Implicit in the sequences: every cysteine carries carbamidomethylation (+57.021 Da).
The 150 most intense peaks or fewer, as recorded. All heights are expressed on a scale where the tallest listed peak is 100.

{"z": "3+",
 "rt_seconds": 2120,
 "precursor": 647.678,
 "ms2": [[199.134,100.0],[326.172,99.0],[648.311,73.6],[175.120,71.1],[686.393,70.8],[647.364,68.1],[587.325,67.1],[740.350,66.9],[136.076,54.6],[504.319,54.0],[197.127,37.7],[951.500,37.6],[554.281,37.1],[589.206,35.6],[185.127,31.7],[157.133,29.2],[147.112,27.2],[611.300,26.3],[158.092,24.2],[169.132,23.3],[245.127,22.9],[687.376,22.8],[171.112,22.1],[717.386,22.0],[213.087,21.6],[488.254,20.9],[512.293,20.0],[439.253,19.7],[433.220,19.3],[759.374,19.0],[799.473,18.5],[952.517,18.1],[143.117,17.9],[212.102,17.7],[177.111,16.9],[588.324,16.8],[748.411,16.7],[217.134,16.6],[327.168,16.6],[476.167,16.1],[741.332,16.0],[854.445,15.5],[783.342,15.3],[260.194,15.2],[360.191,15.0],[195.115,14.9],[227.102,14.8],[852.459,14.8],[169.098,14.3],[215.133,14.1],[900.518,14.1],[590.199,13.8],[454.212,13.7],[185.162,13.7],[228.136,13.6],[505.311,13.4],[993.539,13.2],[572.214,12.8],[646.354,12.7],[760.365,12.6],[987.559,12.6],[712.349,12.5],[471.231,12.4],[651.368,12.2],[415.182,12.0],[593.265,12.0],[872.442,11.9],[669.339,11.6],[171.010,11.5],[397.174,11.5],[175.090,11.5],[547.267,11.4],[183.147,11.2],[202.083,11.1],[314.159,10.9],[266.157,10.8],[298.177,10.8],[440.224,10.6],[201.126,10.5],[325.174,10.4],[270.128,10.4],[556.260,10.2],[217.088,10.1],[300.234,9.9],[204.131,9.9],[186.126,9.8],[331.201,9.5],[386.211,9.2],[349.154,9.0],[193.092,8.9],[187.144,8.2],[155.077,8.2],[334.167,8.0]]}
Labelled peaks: 175.120 = y(1) +R, 360.191 = y(3) +QG, 488.254 = y(4) +Q, 587.325 = y(5) +V, 686.393 = y(6) +V, 799.473 = y(7) +L, 900.518 = y(8) +T, 987.559 = y(9) +S, 197.127 = b(2) +(+26.02)-LG, 326.172 = b(3) +E, 439.253 = b(4) +L, 554.281 = b(5) +D, 611.300 = b(6) +G, 740.350 = b(7) +E, 158.092 = y(1)-NH3, 471.231 = y(4)-NH3, 169.132 = a(2), 298.177 = a(3), 712.349 = a(7), 415.182 = GELD internal, 588.324 = y(5) isotope
Putative peptide: (+26.02)-LGELDGEITSTLVVQQGR
Confidence: 90%
Cleavages seen: 14 of 17 | Taxon: Mus musculus | Order not fixed by the main ion series: L1-G2, I8-T9, Q16-G17

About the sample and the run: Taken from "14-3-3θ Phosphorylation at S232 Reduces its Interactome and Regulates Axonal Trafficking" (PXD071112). The sample analysed here came from Mus musculus. Recorded for this sample: material: cerebral cortex; genotype: Cre control; sex: female; time: 3 months of age; extract: anti-14-3-3θ immunoprecipitation. Digestion of the proteins employed trypsin. Instrument = LTQ Orbitrap Velos; fragmentation = HCD.